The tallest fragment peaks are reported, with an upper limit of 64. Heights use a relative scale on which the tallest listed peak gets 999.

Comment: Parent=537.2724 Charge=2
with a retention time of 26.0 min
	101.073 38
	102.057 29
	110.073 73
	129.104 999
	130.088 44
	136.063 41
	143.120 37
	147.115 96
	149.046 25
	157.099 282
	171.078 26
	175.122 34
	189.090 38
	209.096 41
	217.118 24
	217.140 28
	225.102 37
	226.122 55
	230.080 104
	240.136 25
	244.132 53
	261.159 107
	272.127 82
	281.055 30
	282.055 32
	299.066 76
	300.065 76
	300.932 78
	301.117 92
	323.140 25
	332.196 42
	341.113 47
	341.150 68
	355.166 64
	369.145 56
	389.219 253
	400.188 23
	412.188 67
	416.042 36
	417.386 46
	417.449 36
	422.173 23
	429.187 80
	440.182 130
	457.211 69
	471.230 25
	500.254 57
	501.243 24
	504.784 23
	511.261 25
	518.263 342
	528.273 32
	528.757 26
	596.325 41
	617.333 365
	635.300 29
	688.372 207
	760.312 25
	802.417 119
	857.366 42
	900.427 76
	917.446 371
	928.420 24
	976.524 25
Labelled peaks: y1+ +K = 147.115, y2+ +N = 261.159, y3+ +A = 332.196, y4+ +G = 389.219, y5+ +E = 518.263, y6+ +V = 617.333, y7+ +A = 688.372, y8+ +N = 802.417, y9+ +D = 917.446, b2+ +GV = 157.099, b3+ +D = 272.127, b5+ +NA = 457.211, y1-NH3+ = 130.088, y5-H2O+ = 500.254, b4-NH3+ = 369.145, b5-NH3+ = 440.182, a2+ = 129.104, a3+ = 244.132, precursor-NH3++ = 528.757, int(DN) = 230.080, int(DNA) = 301.117, int(VDNA) = 400.188, immonium E = 102.057
Putative peptide: GVDNAVEGANK (prob. 99%)
Modifications: none; Formula: C43H72N14O18; Monoisotopic mass: 1072.5149 Da; Error: +14.3 ppm; Explained intensity: 70%; Backbone bonds with an ion: 9 of 10; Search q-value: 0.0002; Stretches of unproven order: G1-V2

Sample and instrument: Peptides were generated by digestion with trypsin. Run on Q Exactive HF-X, fragmented with HCD.